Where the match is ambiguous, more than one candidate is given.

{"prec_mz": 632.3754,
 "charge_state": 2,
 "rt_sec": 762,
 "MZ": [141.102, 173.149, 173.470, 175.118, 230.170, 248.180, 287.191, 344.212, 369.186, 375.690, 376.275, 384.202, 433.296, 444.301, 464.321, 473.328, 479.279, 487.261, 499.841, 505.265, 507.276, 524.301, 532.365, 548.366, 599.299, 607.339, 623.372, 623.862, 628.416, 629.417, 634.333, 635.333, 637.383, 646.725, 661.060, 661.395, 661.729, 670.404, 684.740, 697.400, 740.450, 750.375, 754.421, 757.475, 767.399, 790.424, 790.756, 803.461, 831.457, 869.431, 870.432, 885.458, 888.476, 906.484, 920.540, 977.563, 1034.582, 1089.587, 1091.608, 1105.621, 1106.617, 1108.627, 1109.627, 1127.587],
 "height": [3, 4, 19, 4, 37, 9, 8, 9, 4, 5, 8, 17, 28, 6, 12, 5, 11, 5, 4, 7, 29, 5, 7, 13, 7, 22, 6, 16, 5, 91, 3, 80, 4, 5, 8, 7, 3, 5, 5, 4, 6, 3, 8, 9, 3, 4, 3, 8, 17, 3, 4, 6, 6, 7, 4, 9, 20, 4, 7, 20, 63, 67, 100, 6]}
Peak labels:
629.417  y(4)
635.333  b(4)
230.170  cleaved tag
507.276  b(3)
433.296  y(2)
607.339  a(4)
831.457  b(6)
623.862  parent-NH3(2+)
479.279  a(3)
757.475  y(5)
344.212  b(2)
977.563  y(7)
376.275  y(1)
287.191  b(1)
803.461  a(6)
532.365  y(3)
623.372  parent-H2O(2+)
740.450  y(5)-NH3
888.476  b(7)
920.540  y(6)
Best match: [TMT6plex]-GGYQPVGK[TMT6plex]
Probability: 99%
Other candidates: none
Molecular formula: C52[13C]8H96N12[15N]2O15; Calculated mass: 1262.7389 Da; Intensity explained: 45%; Backbone bonds with an ion: 7 of 7; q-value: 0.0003; Protein's organism: Chaetomium thermophilum; Measured neutral mass: 1262.736 Da

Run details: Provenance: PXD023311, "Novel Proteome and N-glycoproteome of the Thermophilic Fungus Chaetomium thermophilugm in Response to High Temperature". The sample analysed here came from Thermochaetoides thermophila. Sample details: strain: CGMCC 3.17990; material: mycelium; medium: CCM medium; time: 3 days growth; temperature: 30, 50 and 55 °C mixed in one TMT set; fraction: 13. Digestion was done with trypsin. The spectra come from Q Exactive Plus, and fragmentation was by HCD.